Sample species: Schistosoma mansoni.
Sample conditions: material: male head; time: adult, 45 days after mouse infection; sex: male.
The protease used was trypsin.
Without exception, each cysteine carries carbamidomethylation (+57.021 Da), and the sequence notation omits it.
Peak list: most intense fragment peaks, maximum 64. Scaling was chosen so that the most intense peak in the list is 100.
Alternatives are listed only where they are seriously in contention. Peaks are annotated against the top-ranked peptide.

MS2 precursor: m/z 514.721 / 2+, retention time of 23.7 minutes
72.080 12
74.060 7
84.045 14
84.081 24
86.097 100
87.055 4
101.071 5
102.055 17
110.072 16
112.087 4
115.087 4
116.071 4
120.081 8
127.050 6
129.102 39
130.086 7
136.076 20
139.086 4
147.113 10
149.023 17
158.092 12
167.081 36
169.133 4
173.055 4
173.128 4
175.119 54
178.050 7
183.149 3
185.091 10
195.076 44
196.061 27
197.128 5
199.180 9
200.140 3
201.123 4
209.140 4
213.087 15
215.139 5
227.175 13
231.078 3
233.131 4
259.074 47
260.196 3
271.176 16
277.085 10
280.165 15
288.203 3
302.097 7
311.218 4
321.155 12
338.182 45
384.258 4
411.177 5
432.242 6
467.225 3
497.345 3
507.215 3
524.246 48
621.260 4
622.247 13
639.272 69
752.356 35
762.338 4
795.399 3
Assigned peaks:
175.119 → y1
338.182 → y2
467.225 → y3
524.246 → y4
639.272 → y5
752.356 → y6
277.085 → b2
158.092 → y1-NH3
321.155 → y2-NH3
507.215 → y4-NH3
621.260 → y5-H2O
622.247 → y5-NH3
213.087 → b2-CH4SO
259.074 → b2-H2O
102.055 → a1
173.055 → internal-N(+0.98)G
302.097 → internal-N(+0.98)GE
84.045 → imm E-H2O
86.097 → imm L/I
112.087 → imm R-NH3
136.076 → imm Y
Proposed peptide: EM(+15.99)IN(+0.98)GEYR, very strong, 99%
Formula: C42H65N11O17S
Calculated mass: 1027.4281 Da
Share of listed intensity explained: 56%
Bond coverage: 6 of 7
Species: Schistosoma mansoni
Observed mass: 1027.427 Da